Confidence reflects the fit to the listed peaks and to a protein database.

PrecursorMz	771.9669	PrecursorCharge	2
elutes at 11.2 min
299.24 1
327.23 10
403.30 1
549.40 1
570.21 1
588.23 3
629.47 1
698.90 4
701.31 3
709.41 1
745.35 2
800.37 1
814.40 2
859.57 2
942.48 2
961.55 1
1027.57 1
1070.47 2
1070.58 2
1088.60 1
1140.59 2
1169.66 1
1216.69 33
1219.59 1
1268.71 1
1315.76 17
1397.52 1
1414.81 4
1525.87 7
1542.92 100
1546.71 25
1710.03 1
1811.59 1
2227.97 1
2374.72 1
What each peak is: 403.30 (y3 +KKK) | 629.47 (y5 +IL) | 859.57 (y7 +TE) | 1216.69 (y10 +PEM) | 1315.76 (y11 +V) | 1414.81 (y12 +V) | 327.23 (b3 +KVV) | 1268.71 (b11) | 698.90 (b12++ +K) | 299.24 (a3) | 1542.92 (precursor) | 588.23 (int PEMTE) | 701.31 (int PEMTEI)
Top candidate: KVVPEMTEILKKK [99%]
PTMs: none | Calculated monoisotopic mass: 1541.9215 Da | Error: -1.5 ppm | Bond coverage: 8 of 12 | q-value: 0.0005 | Species: Mus musculus | Neutral mass: 1541.919 Da

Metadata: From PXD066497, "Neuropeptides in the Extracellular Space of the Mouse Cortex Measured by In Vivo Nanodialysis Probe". Organism(s): Mus musculus. There was no protease digestion in this experiment. Instrument | timsTOF Pro.